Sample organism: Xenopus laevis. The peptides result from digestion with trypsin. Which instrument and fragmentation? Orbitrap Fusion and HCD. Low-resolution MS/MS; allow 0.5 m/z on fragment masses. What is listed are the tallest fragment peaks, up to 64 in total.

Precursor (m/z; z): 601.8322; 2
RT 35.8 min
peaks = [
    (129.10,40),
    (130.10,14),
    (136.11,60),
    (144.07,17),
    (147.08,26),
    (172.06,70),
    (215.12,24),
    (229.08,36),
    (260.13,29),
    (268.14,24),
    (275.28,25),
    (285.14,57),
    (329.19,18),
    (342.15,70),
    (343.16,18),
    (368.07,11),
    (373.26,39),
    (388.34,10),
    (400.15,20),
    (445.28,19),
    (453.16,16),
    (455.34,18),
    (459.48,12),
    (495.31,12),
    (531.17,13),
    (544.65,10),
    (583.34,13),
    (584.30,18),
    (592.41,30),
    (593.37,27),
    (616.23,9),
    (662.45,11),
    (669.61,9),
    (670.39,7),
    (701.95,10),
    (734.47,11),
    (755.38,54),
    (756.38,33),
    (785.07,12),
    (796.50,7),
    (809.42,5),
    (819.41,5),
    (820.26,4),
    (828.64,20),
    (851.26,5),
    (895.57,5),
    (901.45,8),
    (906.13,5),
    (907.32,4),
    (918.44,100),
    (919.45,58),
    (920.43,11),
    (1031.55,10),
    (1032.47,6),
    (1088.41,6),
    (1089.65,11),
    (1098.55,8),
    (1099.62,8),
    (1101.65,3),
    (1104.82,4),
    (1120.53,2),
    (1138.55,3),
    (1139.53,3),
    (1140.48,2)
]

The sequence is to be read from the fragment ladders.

The precursor at m/z 601.8322, charge 2+, has a neutral mass of 1201.650 Da.

y series, read from the C-terminus, starting from water plus a proton (19.018):
y1 147.08: +128.06 = K/Q
y2 275.28: +128.20 = K/Q
y3 388.34: +113.06 = L/I
y4 445.28: +56.94 = G
y5 592.41: +147.13 = F
y6 755.38: +162.97 = Y
y7 918.44: +163.06 = Y
y8 1031.55: +113.11 = L/I
Last y ion to whole peptide (MH+): 171.11 = a gap that fits G + N (order open)

b ladder (N-terminus first), start = proton (1.007):
b2 172.06: +171.05 = a gap that fits G + N (order open)
b3 285.14: +113.08 = L/I

Combined: <171.05>LYYFGL(K/Q)(K/Q). These steps give only the mass of each gap. Each L may be isoleucine.

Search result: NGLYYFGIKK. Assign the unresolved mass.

171.05 = NG (calculated 171.064)
Peptide mass: 1201.650 Da (calculated).

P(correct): 99%
Ion assignments:
y1: 147.08
y2: 275.28
y3: 388.34
y4: 445.28
y5: 592.41
y6: 755.38
y7: 918.44
y8: 1031.55
b2: 172.06
b3: 285.14
y1-H2O: 129.10
y7-NH3: 901.45
b3-NH3: 268.14
a2: 144.07
imm Y: 136.11
y6 isotope: 756.38
y7 isotope: 919.45
y8 isotope: 1032.47